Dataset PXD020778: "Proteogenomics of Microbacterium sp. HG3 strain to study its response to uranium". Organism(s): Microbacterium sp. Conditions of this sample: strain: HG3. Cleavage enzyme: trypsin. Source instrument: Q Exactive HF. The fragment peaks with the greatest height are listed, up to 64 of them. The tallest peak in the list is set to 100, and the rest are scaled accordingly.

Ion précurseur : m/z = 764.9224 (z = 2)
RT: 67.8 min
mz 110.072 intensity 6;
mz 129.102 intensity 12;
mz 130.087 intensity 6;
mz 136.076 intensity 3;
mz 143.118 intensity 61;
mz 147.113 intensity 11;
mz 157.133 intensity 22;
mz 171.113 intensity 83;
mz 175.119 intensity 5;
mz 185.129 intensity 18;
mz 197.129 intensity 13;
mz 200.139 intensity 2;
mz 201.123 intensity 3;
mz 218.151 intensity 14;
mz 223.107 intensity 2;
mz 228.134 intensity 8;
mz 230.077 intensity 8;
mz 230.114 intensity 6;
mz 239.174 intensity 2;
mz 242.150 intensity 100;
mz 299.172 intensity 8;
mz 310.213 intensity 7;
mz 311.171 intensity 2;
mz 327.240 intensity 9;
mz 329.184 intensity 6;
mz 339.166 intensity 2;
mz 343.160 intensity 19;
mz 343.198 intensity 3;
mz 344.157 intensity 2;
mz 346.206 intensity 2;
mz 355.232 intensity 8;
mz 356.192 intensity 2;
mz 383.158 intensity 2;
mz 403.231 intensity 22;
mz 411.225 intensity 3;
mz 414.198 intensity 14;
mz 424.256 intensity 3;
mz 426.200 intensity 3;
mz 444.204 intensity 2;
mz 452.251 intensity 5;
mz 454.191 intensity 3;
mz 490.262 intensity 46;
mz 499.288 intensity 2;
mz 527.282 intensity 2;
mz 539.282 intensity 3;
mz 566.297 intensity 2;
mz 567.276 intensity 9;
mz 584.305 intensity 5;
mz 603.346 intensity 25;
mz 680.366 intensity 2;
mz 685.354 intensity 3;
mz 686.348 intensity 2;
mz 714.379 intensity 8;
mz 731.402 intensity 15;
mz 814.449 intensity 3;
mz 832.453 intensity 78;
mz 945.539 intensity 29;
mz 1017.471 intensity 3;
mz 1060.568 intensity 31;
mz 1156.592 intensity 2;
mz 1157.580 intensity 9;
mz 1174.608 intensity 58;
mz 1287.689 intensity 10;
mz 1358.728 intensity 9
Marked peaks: y1-18 at 129.102; y1-17 at 130.087; a2 at 143.118; y1 at 147.113; internal IA-28 at 157.133; b2 at 171.113; internal IA at 185.129; y2-18 at 200.139; y2-17 at 201.123; y2 at 218.151; internal LN at 228.134; internal ND at 230.077; internal TQ at 230.114; b3 at 242.150; internal ALN at 299.172; a4 at 327.240; y3-17 at 329.184; internal LND at 343.160; internal ITQ at 343.198; internal SGQA at 344.157; y3 at 346.206; b4 at 355.232; y4 at 403.231; internal ALND at 414.198; b5-17 at 452.251; y5 at 490.262; b6-18 at 566.297; b6-17 at 567.276; b6 at 584.305; y6 at 603.346; b7-17 at 680.366; y7-17 at 714.379; y7 at 731.402; y8-18 at 814.449; y8 at 832.453; y9 at 945.539; y10 at 1060.568; y11-18 at 1156.592; y11-17 at 1157.580; y11 at 1174.608; y12 at 1287.689; y13 at 1358.728
Peptide call: GIALNDITQISGQAK - 0.99
PTMs: none
Molecular formula: C65H113N19O23
Calculated monoisotopic mass: 1527.8257 Da
Error: +3.0 ppm
Backbone bonds with an ion: 13 of 14
Residues whose order the peaks leave open: G1-I2